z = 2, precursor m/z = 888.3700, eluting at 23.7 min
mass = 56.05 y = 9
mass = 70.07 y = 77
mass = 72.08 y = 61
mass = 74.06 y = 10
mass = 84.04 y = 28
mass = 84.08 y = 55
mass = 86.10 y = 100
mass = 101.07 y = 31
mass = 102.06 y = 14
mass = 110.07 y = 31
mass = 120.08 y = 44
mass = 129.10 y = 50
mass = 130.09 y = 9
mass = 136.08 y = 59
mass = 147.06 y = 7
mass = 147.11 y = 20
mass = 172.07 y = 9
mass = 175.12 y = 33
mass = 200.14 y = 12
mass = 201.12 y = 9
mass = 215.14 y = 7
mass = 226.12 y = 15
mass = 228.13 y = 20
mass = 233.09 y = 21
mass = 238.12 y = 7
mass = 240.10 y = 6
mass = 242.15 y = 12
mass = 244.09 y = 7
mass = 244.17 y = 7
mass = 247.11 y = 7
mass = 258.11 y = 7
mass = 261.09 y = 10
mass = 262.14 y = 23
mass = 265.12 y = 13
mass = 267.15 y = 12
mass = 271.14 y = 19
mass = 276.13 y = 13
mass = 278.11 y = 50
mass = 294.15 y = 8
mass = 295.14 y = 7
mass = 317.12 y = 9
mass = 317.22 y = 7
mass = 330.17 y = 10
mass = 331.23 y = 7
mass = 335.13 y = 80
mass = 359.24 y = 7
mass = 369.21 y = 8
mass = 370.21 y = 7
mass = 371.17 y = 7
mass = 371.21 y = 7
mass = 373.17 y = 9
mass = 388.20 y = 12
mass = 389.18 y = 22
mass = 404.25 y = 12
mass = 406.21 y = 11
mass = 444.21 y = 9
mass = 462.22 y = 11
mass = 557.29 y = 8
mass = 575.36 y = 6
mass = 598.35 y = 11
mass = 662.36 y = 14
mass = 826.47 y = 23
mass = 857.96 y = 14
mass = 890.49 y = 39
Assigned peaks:
| m/z | ion |
|---|---|
| 72.08 | Imm-V |
| 84.04 | Imm-E-H2O |
| 84.08 | Imm-K-NH3 |
| 101.07 | Imm-Q |
| 102.06 | Imm-E |
| 120.08 | Imm-F |
| 129.10 | y1-H2O |
| 130.09 | y1-NH3 |
| 136.08 | Imm-Y |
| 147.11 | y1 |
| 261.09 | b2-NH3 |
| 262.14 | y2 |
| 271.14 | int. NGV |
| 278.11 | b2 |
| 317.12 | b3-H2O |
| 335.13 | b3 |
| 373.17 | y3-H2O |
| 444.21 | y4-H2O |
| 462.22 | y4 |
Assignment: YNGVFQEC(pam)C(pam)QAEDK
Est. probability: 0.90
Modifications: propionamide on C8 and propionamide on C9
Molecular formula: C74H110N20O27S2
Theoretical neutral mass: 1774.7291 Da
Precursor mass error: -2.0 ppm
Explained intensity: 46%
Bond coverage: 5 of 13
From protein: Albumin (ALB, P02769)
Position in protein: 184-197
Observed mass: 1774.725 Da
Residues whose order the peaks leave open: Y1-N2, V4-Q10, A11-E12

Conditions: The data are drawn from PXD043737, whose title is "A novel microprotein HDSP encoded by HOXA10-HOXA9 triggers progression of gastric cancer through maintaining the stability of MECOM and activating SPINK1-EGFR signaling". The biological source of the sample is Homo sapiens. Digestion protease: trypsin. Acquisition: HCD on Q Exactive HF.